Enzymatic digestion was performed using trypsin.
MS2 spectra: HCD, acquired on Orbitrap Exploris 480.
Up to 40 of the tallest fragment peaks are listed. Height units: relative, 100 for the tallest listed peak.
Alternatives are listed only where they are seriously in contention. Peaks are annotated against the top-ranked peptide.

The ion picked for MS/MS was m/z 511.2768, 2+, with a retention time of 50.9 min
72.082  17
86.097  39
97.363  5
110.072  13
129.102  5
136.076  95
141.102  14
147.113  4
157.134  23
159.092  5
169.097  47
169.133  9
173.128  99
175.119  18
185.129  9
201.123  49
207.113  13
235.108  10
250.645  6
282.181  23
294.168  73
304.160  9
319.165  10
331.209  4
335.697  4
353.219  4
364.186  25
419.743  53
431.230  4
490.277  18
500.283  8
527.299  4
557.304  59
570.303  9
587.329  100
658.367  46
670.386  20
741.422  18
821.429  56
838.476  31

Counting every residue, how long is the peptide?
The peptide has 9 residues.

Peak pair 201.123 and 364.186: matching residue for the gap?
The interval measures 163.063 and matches tyrosine (Y), residue mass 163.063.

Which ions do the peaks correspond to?
86.097 imm. L/I, 136.076 imm. Y, 141.102 AP-28 internal, 169.097 AP internal, 173.128 a2, 175.119 y1, 201.123 b2, 207.113 YA-28 internal, 235.108 YA internal, 294.168 y5(2+), 364.186 b3, 490.277 y4, 570.303 y5-17, 587.329 y5, 658.367 y6, 821.429 y7

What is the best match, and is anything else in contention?
SLYAPPAFR (prob. 99%)
Probably mixed in: ALPALPEGVR [z=2] - 185.129 b2, 282.181 b3, 331.209 y3, 353.219 b4, 557.304 y5, 670.386 y6, 741.422 y7, 838.476 y8